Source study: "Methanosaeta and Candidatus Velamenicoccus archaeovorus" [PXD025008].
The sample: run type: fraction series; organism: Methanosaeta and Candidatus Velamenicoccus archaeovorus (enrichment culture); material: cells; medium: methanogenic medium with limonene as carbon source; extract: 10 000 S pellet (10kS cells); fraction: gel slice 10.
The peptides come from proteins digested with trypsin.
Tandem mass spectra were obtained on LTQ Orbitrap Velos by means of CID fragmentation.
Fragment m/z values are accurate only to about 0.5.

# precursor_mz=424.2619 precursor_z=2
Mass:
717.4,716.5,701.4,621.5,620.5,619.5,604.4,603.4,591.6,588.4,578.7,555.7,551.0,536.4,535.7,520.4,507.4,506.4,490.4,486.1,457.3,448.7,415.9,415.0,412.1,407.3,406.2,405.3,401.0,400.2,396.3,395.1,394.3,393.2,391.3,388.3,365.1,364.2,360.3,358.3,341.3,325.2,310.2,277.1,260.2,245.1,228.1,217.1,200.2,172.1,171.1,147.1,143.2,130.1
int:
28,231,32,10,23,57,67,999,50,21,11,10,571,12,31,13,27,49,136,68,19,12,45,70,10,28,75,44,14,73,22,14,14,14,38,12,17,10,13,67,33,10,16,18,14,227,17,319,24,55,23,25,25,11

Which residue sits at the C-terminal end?
Lysine, i.e. K.

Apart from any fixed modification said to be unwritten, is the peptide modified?
No.

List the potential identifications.
MLLVMIK
Match confidence: 99%
Could also be: none

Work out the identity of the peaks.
{"147.1": "y1", "217.1": "a2", "245.1": "b2", "358.3": "b3", "391.3": "y3", "490.4": "y4", "588.4": "b5", "603.4": "y5", "604.4": "y5+i", "701.4": "b6", "716.5": "y6", "717.4": "y6+i"}

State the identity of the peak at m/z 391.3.
The signal at m/z 391.3 corresponds to y3, namely the last 3 residues (MIK), charge 1+.

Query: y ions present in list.
y1, y3, y4, y5 and y6.

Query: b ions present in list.
b2, b3, b5 and b6.

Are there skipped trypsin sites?
No missed sites.